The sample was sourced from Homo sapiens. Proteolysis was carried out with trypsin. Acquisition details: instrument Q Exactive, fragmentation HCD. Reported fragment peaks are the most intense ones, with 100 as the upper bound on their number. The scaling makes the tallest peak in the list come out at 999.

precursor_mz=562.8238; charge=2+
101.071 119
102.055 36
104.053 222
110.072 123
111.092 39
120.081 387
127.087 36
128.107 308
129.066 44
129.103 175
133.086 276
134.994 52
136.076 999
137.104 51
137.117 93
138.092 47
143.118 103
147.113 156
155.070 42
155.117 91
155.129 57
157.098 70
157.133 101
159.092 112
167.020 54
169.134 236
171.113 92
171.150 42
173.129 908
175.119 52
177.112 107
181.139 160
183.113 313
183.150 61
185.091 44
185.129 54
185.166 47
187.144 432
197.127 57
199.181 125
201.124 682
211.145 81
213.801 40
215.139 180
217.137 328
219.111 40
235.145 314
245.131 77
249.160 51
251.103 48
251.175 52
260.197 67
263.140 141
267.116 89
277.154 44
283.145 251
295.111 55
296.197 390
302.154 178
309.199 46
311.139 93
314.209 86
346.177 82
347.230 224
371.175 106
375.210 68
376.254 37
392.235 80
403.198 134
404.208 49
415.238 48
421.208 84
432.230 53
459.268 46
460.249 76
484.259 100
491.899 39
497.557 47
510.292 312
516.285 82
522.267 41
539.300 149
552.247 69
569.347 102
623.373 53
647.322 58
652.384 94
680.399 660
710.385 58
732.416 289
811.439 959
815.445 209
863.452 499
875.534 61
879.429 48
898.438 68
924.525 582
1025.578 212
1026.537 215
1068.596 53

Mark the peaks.
y1 147.113 | y2 260.197 | y3 347.230 | y4 510.292 | y5 623.373 | y6 680.399 | y7 811.439 | y8 924.525 | y9 1025.578 | b2 201.124 | b3 314.209 | y1-H2O 129.103 | b2-H2O 183.113 | b3-H2O 296.197 | b5-H2O 484.259 | a2 173.129 | int GI-CO 143.118 | int GI 171.113 | int TI-CO 187.144 | int TI-H2O 197.127 | int TI 215.139 | int IM-CO 217.137 | int IM 245.131 | int IY-CO 249.160 | int YS 251.103 | int IY 277.154 | int IMG 302.154 | int TIM 346.177 | int IMGI 415.238 | int GIYS 421.208 | imm(M) 104.053 | imm(Y) 136.076

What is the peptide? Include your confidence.
1) VTIMGIYSIK	0.99

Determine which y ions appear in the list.
y1, y2, y3, y4, y5, y6, y7, y8 and y9.

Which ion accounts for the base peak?
Ion: imm(Y). m/z: 136.076. Corresponds to the immonium ion of tyrosine.

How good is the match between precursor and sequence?
From the calculated m/z, 562.8228, an error of +1.7 ppm follows.